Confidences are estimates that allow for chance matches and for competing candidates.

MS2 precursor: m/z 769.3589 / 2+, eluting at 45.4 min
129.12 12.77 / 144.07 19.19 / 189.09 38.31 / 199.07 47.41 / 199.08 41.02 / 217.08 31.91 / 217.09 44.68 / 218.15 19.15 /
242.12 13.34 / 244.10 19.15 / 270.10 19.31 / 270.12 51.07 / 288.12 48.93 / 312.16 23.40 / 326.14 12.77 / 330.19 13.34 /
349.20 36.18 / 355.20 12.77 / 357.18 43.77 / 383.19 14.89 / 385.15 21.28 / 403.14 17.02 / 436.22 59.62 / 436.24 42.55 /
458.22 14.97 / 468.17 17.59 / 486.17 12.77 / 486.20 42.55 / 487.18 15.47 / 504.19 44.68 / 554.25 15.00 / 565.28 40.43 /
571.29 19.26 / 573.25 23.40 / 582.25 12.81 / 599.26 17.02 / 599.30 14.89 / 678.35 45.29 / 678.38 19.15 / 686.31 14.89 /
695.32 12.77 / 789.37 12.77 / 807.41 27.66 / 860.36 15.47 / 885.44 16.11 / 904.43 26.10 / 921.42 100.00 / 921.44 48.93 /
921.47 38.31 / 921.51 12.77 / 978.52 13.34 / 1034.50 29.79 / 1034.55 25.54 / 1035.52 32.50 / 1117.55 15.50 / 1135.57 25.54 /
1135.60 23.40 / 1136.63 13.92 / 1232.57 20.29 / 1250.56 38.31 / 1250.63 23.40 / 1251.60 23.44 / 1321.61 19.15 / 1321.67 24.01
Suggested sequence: DTADTINELESMAK
Conf.: 0.99
Precursor mass error: +3.6 ppm | Matched intensity: 49% | Backbone bonds with an ion: 11 of 13 | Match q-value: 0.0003 | Neutral mass: 1536.703 Da
Peak assignments: {"218.15": "y2", "349.20": "y3", "436.22": "y4", "565.28": "y5", "678.35": "y6", "807.41": "y7", "921.44": "y8", "1034.50": "y9", "1135.57": "y10", "1250.56": "y11", "1321.61": "y12", "217.08": "b2", "288.12": "b3", "403.14": "b4", "504.19": "b5", "860.36": "b8", "789.37": "y7-H2O", "904.43": "y8-NH3", "1117.55": "y10-H2O", "1232.57": "y11-H2O", "199.07": "b2-H2O", "270.10": "b3-H2O", "385.15": "b4-H2O", "486.17": "b5-H2O", "599.26": "b6-H2O", "189.09": "a2", "357.18": "internal-INE", "458.22": "internal-TINE"}

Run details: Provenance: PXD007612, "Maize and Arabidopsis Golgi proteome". Species listed for the study: Arabidopsis thaliana and Zea mays. Proteins were cut into peptides with trypsin. Instrument: TripleTOF 5600.